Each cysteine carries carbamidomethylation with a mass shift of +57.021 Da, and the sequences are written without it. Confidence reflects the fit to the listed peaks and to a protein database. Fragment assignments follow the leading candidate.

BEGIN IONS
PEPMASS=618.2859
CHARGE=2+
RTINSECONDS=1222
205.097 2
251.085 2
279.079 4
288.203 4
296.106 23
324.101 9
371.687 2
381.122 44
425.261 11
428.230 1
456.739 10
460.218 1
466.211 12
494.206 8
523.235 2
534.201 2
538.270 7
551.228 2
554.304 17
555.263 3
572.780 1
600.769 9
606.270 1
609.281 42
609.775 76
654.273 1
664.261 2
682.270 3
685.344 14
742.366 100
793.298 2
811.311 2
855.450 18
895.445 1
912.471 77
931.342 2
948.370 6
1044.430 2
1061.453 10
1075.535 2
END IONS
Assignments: 288.203 [y2] | 296.106 [a2] | 324.101 [b2] | 371.687 [y6²⁺] | 381.122 [b3] | 425.261 [y3] | 428.230 [y7²⁺] | 456.739 [y8²⁺] | 466.211 [a4] | 494.206 [b4] | 523.235 [a5] | 538.270 [y9²⁺] | 551.228 [b5] | 554.304 [y4] | 609.281 [p-H2O²⁺] | 609.775 [p-NH3²⁺] | 654.273 [a6] | 664.261 [b6-H2O] | 682.270 [b6] | 685.344 [y5] | 742.366 [y6] | 793.298 [b7-H2O] | 811.311 [b7] | 855.450 [y7] | 895.445 [y8-NH3] | 912.471 [y8] | 948.370 [b8] | 1061.453 [b9] | 1075.535 [y9]
Potential peptides:
  CYGLGMEHLR: confident
Formula: C52H82N16O15S2; Calculated mass: 1234.5587 Da; Intensity explained: 95%; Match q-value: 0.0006; Protein: Receptor tyrosine-protein kinase erbB-2 (ERBB2, P04626); Organism: Homo sapiens; Neutral mass: 1234.557 Da; Peptide ends: one end was not made by the enzyme; Order not shown by the fragments: none

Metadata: This sample is of Homo sapiens origin. Sample details: material: ErbB2 immunoprecipitate, gel band. Proteolysis: trypsin. Fragmentation was carried out by CID, with Orbitrap Fusion as the instrument.